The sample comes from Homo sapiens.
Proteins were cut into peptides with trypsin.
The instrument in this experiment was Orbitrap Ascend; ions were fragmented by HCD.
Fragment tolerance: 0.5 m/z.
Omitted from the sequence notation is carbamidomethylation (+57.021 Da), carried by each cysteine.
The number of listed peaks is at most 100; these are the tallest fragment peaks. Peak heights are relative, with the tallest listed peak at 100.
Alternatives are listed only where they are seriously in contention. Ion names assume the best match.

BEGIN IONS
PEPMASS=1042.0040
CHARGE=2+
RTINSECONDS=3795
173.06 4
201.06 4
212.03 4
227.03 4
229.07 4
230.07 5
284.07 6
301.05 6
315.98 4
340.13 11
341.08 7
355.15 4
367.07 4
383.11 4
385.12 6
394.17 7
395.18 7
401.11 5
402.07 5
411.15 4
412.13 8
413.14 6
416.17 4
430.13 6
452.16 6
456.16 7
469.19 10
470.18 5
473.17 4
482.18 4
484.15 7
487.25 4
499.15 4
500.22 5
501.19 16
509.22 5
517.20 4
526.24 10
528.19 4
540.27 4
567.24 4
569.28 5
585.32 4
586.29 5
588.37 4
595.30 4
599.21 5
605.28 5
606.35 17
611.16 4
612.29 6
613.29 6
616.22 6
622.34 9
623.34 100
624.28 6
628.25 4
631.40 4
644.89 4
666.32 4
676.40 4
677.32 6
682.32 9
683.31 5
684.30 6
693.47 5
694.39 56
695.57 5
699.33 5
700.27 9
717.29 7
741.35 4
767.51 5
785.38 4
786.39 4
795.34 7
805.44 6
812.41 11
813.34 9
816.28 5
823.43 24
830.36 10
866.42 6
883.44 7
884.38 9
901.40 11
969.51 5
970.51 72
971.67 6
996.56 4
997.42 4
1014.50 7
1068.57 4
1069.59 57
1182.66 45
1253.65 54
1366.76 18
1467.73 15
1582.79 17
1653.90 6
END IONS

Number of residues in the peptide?
19 amino acid residues.

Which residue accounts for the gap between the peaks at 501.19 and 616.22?
That is a gap of 115.03, so it matches aspartate (D) (residue mass 115.03).

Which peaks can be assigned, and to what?
173.06: a_2 | 201.06: b_2 | 284.07: y_2 | 394.17: y_3-H2O | 402.07: a_4 | 412.13: b_4-H2O | 430.13: b_4 | 473.17: a_5 | 484.15: b_5-NH3 | 501.19: b_5 | 509.22: y_4-NH3 | 526.24: y_4 | 599.21: b_6-NH3 | 605.28: y_5-H2O | 606.35: y_5-NH3 | 616.22: b_6 | 623.34: y_5 | 624.28: y_5 13C | 676.40: y_6-H2O | 677.32: y_6-NH3 | 694.39: y_6 | 695.57: y_6 13C | 699.33: b_7-H2O | 700.27: b_7-NH3 | 717.29: b_7 | 805.44: y_7-H2O | 812.41: b_8-H2O | 823.43: y_7 | 830.36: b_8 | 883.44: b_9-H2O | 884.38: b_9-NH3 | 901.40: b_9 | 970.51: y_8 | 971.67: y_8 13C | 996.56: b_10-H2O | 997.42: b_10-NH3 | 1014.50: b_10 | 1069.59: y_9 | 1182.66: y_10 | 1253.65: y_11 | 1366.76: y_12 | 1467.73: y_13 | 1582.79: y_14 | 1653.90: y_15

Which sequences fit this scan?
AEDNADTLALVFEAPNQEK(+8) (confident)

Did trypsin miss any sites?
No.

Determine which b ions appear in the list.
b2, b4, b5, b6, b7, b8, b9 and b10.